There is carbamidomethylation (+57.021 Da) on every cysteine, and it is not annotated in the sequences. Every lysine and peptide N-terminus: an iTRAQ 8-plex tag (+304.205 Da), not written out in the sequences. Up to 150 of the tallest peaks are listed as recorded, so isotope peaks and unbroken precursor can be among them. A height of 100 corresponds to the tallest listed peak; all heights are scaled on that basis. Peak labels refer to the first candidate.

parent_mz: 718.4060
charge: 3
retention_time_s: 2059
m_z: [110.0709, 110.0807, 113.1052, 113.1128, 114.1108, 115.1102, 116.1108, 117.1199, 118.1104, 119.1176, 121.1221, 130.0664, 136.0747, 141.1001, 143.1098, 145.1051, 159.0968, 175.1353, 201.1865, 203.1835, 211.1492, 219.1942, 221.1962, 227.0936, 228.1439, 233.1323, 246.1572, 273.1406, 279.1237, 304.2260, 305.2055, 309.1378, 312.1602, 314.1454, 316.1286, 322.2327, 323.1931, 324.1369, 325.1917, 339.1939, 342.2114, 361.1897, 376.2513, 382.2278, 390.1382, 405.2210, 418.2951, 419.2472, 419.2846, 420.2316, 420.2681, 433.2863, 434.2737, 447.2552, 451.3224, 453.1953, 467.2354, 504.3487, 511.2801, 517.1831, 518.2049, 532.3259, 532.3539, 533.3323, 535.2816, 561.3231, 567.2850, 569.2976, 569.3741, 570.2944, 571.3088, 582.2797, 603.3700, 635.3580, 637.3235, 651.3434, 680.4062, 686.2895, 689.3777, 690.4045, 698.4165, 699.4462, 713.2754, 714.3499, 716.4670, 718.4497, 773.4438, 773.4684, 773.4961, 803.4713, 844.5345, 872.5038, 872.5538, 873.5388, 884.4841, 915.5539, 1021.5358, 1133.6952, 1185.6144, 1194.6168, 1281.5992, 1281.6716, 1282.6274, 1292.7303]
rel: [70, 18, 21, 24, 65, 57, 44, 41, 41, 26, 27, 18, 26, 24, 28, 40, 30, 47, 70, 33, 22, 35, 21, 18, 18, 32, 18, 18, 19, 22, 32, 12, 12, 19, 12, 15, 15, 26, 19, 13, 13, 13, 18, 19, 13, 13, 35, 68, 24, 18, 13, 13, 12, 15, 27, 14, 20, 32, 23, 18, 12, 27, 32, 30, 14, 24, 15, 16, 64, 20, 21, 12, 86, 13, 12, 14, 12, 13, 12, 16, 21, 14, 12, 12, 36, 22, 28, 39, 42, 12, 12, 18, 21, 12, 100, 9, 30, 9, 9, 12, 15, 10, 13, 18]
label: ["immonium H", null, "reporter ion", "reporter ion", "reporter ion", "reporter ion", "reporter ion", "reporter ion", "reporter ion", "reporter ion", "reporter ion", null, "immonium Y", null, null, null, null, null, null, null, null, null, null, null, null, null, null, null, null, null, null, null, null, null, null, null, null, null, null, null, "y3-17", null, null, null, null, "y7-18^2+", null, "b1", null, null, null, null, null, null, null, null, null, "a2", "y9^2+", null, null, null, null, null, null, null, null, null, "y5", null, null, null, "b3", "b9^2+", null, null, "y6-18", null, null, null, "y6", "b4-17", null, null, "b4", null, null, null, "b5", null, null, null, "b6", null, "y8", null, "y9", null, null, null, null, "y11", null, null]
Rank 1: NLALGVPYHGEEPLALR
Confidence in the match: 0.99
PTMs: only the fixed ones
Molecular formula: C91[13C]7H157N26[15N]O27
Calculated monoisotopic mass: 2152.1947 Da
Precursor error: +0.7 ppm
Share of listed intensity explained: 41%
Neutral mass: 2152.196 Da

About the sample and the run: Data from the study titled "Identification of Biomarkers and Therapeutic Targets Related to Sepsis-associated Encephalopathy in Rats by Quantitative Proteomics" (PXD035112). organism=Rattus norvegicus. Conditions of this sample: strain: Sprague-Dawley; material: whole brain tissue; time: 24 h after surgery; mixed groups: cecal ligation and puncture sepsis and sham surgery. The protein sample was treated with trypsin for digestion. Source instrument: TripleTOF 5600.